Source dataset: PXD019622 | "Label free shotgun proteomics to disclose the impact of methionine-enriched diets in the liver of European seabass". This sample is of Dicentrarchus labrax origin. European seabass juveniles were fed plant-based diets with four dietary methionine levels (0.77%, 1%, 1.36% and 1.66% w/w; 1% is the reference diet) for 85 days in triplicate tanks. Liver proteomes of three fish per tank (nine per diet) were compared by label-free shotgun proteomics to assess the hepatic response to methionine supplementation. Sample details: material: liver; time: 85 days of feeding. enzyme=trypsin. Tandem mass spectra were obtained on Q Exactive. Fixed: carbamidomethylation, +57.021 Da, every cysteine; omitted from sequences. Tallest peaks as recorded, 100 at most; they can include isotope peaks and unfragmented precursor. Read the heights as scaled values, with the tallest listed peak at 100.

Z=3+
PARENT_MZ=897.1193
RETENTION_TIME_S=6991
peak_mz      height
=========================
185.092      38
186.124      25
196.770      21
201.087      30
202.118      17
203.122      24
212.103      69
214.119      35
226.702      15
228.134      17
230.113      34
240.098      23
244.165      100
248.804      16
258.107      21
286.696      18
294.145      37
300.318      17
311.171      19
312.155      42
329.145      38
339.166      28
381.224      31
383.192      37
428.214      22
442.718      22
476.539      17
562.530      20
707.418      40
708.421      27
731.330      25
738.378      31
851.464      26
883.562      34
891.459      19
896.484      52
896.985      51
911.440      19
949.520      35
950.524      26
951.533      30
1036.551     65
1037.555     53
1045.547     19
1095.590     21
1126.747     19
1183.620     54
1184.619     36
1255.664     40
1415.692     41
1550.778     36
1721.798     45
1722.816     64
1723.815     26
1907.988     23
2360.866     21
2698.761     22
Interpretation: QTVAEQVLVGSYCAFSNQGGLVHPK (fairly confident)
Modifications: only the fixed ones
Formula: C118H185N33O37S
Calculated monoisotopic mass: 2688.3330 Da
Share of listed intensity explained: 58%
Bonds covered: 8 of 24
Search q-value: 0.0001
Source protein: Eukaryotic translation initiation factor 6 (EIF6, A0A8P4KKW0)
Precursor neutral mass: 2688.336 Da
Fragment matches:
201.087 → int AE
202.118 → a2
212.103 → b2-H2O
228.134 → int QV
230.113 → b2
240.098 → int EQ-H2O
244.165 → y2
258.107 → int EQ
311.171 → b3-H2O
312.155 → b3-NH3
329.145 → int AEQ
381.224 → y3
383.192 → b4-NH3
428.214 → int VAEQ
707.418 → y7
708.421 → y7 isotope
738.378 → b7-H2O
851.464 → b8-H2O
949.520 → y9
950.524 → y9 isotope
951.533 → y9 2nd isotope
1036.551 → y10
1037.555 → y10 isotope
1183.620 → y11
1184.619 → y11 isotope
1721.798 → y16
1722.816 → b16-H2O
1723.815 → b16-H2O isotope